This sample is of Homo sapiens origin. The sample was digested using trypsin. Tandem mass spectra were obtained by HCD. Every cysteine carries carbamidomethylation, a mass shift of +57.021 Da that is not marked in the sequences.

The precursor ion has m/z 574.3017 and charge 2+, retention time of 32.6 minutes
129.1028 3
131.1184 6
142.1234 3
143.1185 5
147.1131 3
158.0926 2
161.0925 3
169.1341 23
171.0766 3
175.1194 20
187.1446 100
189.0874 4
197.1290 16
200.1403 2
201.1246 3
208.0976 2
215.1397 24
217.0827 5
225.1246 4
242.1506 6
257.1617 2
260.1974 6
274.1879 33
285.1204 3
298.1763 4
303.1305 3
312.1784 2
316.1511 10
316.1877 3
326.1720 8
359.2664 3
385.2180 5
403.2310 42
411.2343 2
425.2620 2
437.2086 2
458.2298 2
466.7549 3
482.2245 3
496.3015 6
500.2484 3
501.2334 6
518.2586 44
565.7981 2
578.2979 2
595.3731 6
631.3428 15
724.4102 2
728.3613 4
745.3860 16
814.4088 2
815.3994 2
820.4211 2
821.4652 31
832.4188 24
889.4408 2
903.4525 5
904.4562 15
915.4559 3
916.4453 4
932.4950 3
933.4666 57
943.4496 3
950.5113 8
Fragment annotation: 187.1446 = a(2); 933.4666 = y(8); 518.2586 = y(4); 403.2310 = y(3); 274.1879 = y(2); 832.4188 = y(7); 215.1397 = b(2); 175.1194 = y(1); 197.1290 = b(2)-H2O; 631.3428 = y(5); 501.2334 = y(4)-NH3; 385.2180 = y(3)-H2O; 189.0874 = int TS; 298.1763 = b(3)-H2O; 916.4453 = y(8)-NH3; 728.3613 = y(6)-NH3; 316.1877 = b(3); 161.0925 = int TS-CO; 171.0766 = int TS-H2O; 500.2484 = y(4)-H2O; 285.1204 = int TSN-H2O; 915.4559 = y(8)-H2O; 303.1305 = int TSN; 257.1617 = y(2)-NH3; 815.3994 = y(7)-NH3; 158.0926 = y(1)-NH3; 458.2298 = y(8)-H2O++; 814.4088 = y(7)-H2O
Top hit: TLTSNLN(+0.98)EVR
Confidence: 0.99
Mods: deamidation on N7
Calculated monoisotopic mass: 1146.5881 Da
Source protein: Collectin-12 (COLEC12, Q5KU26)
Location: 359-368
Organism: Homo sapiens
Residues whose order the peaks leave open: T1-L2, S4-N5